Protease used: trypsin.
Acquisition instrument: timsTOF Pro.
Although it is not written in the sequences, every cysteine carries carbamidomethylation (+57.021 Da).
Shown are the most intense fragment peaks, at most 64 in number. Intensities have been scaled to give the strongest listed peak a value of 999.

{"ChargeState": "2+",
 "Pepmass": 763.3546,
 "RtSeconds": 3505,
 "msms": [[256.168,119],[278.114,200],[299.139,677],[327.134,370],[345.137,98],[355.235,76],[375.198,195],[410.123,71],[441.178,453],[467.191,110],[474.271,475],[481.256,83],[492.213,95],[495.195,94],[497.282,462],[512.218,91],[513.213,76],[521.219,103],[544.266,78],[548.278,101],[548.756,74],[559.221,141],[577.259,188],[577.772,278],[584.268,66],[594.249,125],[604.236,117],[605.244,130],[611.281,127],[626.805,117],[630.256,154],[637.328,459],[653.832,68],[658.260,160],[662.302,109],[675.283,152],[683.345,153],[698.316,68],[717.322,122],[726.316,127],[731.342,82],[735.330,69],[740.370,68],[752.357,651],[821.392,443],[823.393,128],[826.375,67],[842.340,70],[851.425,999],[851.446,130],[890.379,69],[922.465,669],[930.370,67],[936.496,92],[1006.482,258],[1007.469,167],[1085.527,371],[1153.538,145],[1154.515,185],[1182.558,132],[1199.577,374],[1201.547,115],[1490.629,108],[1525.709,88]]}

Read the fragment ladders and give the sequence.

Precursor m/z 763.3546, charge 2+, neutral mass 1524.695 Da.

y ions, from the C-terminus, starting at water plus a proton (19.018):
y? 375.198: +356.180 = a gap that this step does not resolve
y? 474.271: +99.073 = V
y? 637.328: +163.057 = Y
y? 752.357: +115.029 = D
y? 851.425: +99.068 = V
y? 922.465: +71.040 = A
y? 1085.527: +163.062 = Y
y? 1199.577: +114.050 = N
Remaining mass between the last y ion and MH+: 326.12 = possibly Y + Y

b-ion ladder, read starting at the N-terminus, from a single proton (1.007):
b2 327.134: +326.127 = possibly Y + Y
b3 441.178: +114.044 = N
b4 604.236: +163.058 = Y
b5 675.283: +71.047 = A

What the steps support is (326.127 Da)NYAVDYV(356.180 Da); they leave the rest open.

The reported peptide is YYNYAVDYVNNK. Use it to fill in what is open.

326.127 Da is YY, whose residues add up to 326.127.
356.180 Da is NNK, whose residues add up to 356.181.
Calculated mass 1524.689 Da; observed 1524.695 Da.

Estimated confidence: 0.99
Assigned peaks:
mz,ion
375.198,y3
474.271,y4
637.328,y5
752.357,y6
851.425,y7
922.465,y8
1085.527,y9
1199.577,y10
327.134,b2
441.178,b3
604.236,b4
675.283,b5
735.330,y6-NH3
1182.558,y10-NH3
658.260,b5-NH3
299.139,a2
278.114,int. YN
492.213,int. DYVN
512.218,int. YNYA